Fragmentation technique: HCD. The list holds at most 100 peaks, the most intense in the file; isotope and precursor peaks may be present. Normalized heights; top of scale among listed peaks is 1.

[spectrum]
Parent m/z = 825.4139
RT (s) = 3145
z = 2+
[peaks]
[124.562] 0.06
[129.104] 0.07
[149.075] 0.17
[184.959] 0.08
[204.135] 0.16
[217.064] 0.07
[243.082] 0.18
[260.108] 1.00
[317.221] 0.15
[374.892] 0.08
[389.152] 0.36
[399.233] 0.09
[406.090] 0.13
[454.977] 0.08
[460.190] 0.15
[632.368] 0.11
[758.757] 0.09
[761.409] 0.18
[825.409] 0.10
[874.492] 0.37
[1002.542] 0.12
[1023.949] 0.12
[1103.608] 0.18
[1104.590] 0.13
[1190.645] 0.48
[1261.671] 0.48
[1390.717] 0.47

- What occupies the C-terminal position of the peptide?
  Lysine, K.

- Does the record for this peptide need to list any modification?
  The answer is no.

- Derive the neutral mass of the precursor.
  1648.813 Da. Working: subtract the proton mass 1.00728 from the m/z, then multiply by 2.

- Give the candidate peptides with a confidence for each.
    MQEASTQLEDSLLGK, 0.99

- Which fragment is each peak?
  y(1)-H2O = 129.104, y(2) = 204.135, b(2)-NH3 = 243.082, b(2) = 260.108, y(3) = 317.221, b(3) = 389.152, b(4) = 460.190, y(6) = 632.368, y(7) = 761.409, precursor++ = 825.409, y(8) = 874.492, y(10) = 1103.608, y(11) = 1190.645, y(12) = 1261.671, y(13) = 1390.717

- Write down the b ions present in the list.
  b2, b3 and b4.

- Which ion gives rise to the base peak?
  Assignment for m/z 260.108: b(2), i.e. the first 2 residues (MQ), charge 1+.

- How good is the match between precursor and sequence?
  The m/z calculates to 825.4062, so the error is +9.4 ppm.

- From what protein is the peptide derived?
  Rho GTPase-activating protein 17 (ARHGAP17, Q68EM7), residues 78 to 92.